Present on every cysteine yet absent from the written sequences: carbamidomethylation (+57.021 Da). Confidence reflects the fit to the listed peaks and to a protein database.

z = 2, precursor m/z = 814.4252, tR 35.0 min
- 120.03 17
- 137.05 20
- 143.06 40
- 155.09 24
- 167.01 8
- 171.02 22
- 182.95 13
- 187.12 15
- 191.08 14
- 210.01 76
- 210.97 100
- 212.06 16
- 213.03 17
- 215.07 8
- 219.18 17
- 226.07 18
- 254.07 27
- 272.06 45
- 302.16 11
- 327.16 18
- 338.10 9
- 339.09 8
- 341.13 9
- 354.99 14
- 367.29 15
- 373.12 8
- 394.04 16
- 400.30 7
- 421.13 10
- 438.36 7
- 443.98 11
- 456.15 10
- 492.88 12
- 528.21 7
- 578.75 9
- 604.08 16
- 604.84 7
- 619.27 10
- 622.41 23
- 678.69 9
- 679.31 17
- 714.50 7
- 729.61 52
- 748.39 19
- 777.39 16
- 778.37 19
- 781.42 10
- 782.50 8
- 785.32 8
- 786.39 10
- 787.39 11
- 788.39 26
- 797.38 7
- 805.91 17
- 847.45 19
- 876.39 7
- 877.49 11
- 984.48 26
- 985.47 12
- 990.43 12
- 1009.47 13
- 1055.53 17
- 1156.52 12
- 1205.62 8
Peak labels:
y1: 155.09
y2: 226.07
y3: 327.16
y4: 456.15
y5: 619.27
y6: 748.39
y7: 847.45
y8: 984.48
y8 2+: 492.88
y9: 1055.53
y9 2+: 528.21
y10: 1156.52
y10 2+: 578.75
y11 2+: 622.41
y13 2+: 729.61
b2: 171.02
b3: 272.06
b8: 781.42
b10: 1009.47
y1-H2O: 137.05
y4-H2O: 438.36
b3-H2O: 254.07
b4-H2O: 367.29
a2: 143.06
y8 isotope: 985.47
Rank 1: GITISTAHVEYETAK(+8.01)
How sure: 99%
Elemental formula: C65[13C]6H114N16[15N]2O25
Matched intensity: 44%
Bonds covered: 13 of 14
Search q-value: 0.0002
From protein: Elongation factor Tu, mitochondrial (TUF1, P02992)
Species: Saccharomyces cerevisiae
Observed mass: 1626.836 Da
Residues whose order the peaks leave open: G1-I2

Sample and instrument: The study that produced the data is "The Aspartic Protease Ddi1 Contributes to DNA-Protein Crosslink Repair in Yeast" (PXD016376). The biological source of the sample is Saccharomyces cerevisiae. Sample details: material: chromatin fraction. Enzyme used for proteolysis: trypsin. Data were collected with HCD fragmentation on Orbitrap Fusion. Fragment tolerance: 0.5 m/z.